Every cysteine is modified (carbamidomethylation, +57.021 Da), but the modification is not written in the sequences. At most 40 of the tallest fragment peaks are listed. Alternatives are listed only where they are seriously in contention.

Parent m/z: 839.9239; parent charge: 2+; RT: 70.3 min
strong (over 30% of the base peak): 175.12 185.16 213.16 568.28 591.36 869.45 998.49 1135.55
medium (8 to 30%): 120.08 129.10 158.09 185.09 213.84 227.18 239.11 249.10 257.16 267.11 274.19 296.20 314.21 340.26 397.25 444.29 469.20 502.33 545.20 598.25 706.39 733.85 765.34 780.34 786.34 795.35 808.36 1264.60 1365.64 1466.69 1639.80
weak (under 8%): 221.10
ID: VITTEHEYDFGIVR
Confidence in the match: confident
Theoretical neutral mass: 1677.8362 Da
Precursor error: -1.8 ppm
Bonds covered: 11 of 13
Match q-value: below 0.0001
Marked peaks: y1 +R (175.12); y2 +V (274.19); y4 +GI (444.29); y5 +F (591.36); y6 +D (706.39); y7 +Y (869.45); y8 +E (998.49); y9 +H (1135.55); y9++ (568.28); y10 +E (1264.60); y11 +T (1365.64); y12 +T (1466.69); y12++ (733.85); b2 +VI (213.16); b3 +T (314.21); y1-NH3 (158.09); y2-NH3 (257.16); b3-H2O (296.20); b4-H2O (397.25); a2 (185.16); int EH-CO (239.11); int EH-H2O (249.10); int EH (267.11); int TTEH (469.20); int HEYD (545.20); imm F (120.08)

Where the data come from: The sample material stems from Staphylococcus aureus. Conditions of this sample: strain: SA191REV (sequence type 239); material: cells; medium: LB. Proteolysis was carried out with trypsin. Instrument used: Q Exactive HF.